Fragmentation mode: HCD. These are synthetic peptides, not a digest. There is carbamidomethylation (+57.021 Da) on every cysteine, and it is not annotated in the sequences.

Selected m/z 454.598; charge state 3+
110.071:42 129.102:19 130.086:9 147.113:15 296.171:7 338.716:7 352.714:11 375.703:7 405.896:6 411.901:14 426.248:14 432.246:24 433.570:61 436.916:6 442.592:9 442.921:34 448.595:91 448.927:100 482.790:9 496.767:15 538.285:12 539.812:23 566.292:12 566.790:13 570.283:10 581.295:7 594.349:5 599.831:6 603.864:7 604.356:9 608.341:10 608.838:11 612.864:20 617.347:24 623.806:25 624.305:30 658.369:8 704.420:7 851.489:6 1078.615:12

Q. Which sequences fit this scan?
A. HSRPLIFINHK
Confidence in the match: 99%

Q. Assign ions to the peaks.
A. 110.07 [immonium H] | 129.10 [y1-H2O] | 130.09 [y1-NH3] | 147.11 [y1] | 296.17 [b5^2] | 352.71 [b6^2] | 426.25 [b7^2] | 448.60 [prec-H2O^3] | 448.93 [prec-NH3^3] | 482.79 [b8^2] | 539.81 [b9^2] | 599.83 [b10-NH3^2] | 603.86 [y10-H2O^2] | 604.36 [y10-NH3^2] | 608.34 [b10^2] | 608.84 [b10^2 13C] | 612.86 [y10^2] | 658.37 [y5] | 704.42 [b6] | 851.49 [b7] | 1078.62 [b9]

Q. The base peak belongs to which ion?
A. Ion prec-NH3^3 is the peak at m/z 448.927: the whole peptide after loss of ammonia.

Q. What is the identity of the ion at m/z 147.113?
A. The ion y1 gives the peak at m/z 147.113; it corresponds to the last residue (K), charge 1+.